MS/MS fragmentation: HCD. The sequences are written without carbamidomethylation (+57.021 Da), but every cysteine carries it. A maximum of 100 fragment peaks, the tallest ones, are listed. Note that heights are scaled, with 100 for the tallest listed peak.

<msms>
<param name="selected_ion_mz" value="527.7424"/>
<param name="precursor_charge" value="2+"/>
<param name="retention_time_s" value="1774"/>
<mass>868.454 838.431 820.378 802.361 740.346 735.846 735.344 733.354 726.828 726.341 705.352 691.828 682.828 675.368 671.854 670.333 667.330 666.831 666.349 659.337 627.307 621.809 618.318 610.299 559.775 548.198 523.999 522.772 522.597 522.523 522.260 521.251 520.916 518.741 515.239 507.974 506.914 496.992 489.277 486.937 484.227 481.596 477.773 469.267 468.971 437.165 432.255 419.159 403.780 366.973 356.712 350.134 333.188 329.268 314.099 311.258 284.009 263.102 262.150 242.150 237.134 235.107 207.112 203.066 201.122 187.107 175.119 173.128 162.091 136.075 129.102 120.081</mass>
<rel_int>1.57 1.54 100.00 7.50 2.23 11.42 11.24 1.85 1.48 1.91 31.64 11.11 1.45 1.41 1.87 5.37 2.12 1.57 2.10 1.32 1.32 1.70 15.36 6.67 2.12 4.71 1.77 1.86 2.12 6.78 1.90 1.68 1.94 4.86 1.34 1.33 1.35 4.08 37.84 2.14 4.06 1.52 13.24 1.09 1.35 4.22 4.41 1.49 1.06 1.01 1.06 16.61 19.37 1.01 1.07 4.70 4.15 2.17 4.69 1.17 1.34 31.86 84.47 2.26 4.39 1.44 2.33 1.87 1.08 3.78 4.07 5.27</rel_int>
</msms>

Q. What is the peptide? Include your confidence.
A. SFDSEGVASR (0.99)

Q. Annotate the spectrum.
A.
| m/z | ion |
|---|---|
| 175.119 | y1+ |
| 262.150 | y2+ |
| 333.188 | y3+ |
| 432.255 | y4+ |
| 489.277 | y5+ |
| 618.318 | y6+ |
| 705.352 | y7+ |
| 820.378 | y8+ |
| 484.227 | y9++ |
| 235.107 | b2+ |
| 350.134 | b3+ |
| 437.165 | b4+ |
| 802.361 | y8-H2O+ |
| 419.159 | b4-H2O+ |
| 548.198 | b5-H2O+ |
| 207.112 | a2+ |
| 518.741 | prec-H2O++ |
| 203.066 | internal-DS |
| 263.102 | internal-FD |
| 120.081 | Imm-F |

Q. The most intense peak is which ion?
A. Peak m/z 820.378 -> y8+: the last 8 residues (DSEGVASR), charge 1+.

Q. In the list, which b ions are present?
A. b2, b3 and b4.

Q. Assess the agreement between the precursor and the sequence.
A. Using the theoretical m/z of 527.7436, one obtains an error of -2.3 ppm.